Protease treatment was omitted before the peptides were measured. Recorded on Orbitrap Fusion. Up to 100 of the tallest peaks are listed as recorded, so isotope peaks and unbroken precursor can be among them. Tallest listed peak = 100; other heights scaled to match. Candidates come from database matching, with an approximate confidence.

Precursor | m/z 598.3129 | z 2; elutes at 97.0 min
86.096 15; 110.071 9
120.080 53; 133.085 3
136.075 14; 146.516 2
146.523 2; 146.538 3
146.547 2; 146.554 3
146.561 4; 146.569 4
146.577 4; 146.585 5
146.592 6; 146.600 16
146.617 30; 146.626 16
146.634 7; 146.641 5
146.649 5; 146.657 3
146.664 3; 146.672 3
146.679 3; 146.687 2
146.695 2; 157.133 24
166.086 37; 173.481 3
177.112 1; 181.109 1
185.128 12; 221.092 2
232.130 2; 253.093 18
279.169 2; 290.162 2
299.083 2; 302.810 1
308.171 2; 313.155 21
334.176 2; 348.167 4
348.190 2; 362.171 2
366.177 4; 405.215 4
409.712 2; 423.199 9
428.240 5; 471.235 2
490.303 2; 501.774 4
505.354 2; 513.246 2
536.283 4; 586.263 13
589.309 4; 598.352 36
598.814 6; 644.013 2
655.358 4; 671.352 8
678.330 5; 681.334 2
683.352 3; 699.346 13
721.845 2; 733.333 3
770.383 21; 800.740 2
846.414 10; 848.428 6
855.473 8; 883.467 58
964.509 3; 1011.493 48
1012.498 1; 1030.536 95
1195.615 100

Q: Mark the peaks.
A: 166.086 [y_1 +F] | 313.155 [y_2 +F] | 678.330 [y_5 +HDI] | 848.428 [y_7 +GI] | 1011.493 [y_8 +Y] | 185.128 [b_2 +AL] | 348.190 [b_3 +Y] | 405.215 [b_4 +G] | 655.358 [b_6 +IH] | 770.383 [b_7 +D] | 883.467 [b_8 +I] | 1030.536 [b_9 +F] | 157.133 [a_2] | 855.473 [a_8] | 589.309 [parent-H2O++] | 1195.615 [parent] | 221.092 [internal YG] | 253.093 [internal HD] | 308.171 [internal GIH] | 334.176 [internal LYG] | 366.177 [internal IHD] | 423.199 [internal GIHD] | 471.235 [internal YGIH] | 513.246 [internal HDIF] | 86.096 [immonium L/I] | 110.071 [immonium H] | 120.080 [immonium F] | 136.075 [immonium Y] | 1012.498 [y_8 iso1]

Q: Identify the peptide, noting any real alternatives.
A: ALYGIHDIFF - 99%

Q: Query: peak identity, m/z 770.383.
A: mz=770.383; ion=b_7; description=the first 7 residues (ALYGIHD), charge 1+

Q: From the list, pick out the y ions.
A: y1, y2, y5, y7 and y8.

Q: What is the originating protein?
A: Centriolar coiled-coil protein of 110 kDa (CCP110, O43303), residues 866 to 875.